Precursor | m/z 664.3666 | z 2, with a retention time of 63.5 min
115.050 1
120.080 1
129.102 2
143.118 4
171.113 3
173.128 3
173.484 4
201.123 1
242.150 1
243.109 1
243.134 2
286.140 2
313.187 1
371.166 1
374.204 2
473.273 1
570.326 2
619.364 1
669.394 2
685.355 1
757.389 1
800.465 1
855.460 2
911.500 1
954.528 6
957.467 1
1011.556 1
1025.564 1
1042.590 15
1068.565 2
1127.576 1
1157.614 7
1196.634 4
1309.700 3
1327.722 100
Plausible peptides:
#1 GLDPSKSGLVGGQL (almost certain)
PTMs: none
Chemical formula: C57H98N16O20
Mass error: +3.2 ppm
From protein: Zinc finger protein 703 (ZNF703, Q9H7S9)
Neutral mass: 1326.719 Da
Fragment matches: 1327.722: precursor | 1042.590: y11 | 1157.614: y12 | 954.528: b10 | 143.118: a2 | 1196.634: b13 | 171.113: b2 | 855.460: b9 | 286.140: b3 | 570.326: PSKSGL internal | 243.134: y2-NH3 | 374.204: y4 | 1068.565: b12 | 242.150: y2-H2O | 1011.556: b11 | 243.109: GGQ internal | 1025.564: y11-NH3 | 313.187: PSK internal | 685.355: b7 | 473.273: y5

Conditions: Species sampled: Homo sapiens. Conditions of this sample: run type: fraction series; strain: SK-N-MC expressing HLA-A*02:01; material: cells; health: Ewing sarcoma; treatment: untreated; extract: HLA class I peptides (bb7.2 immunoprecipitation); fraction: 9. Measurement was carried out with no protease digestion. Data were collected on Orbitrap Fusion.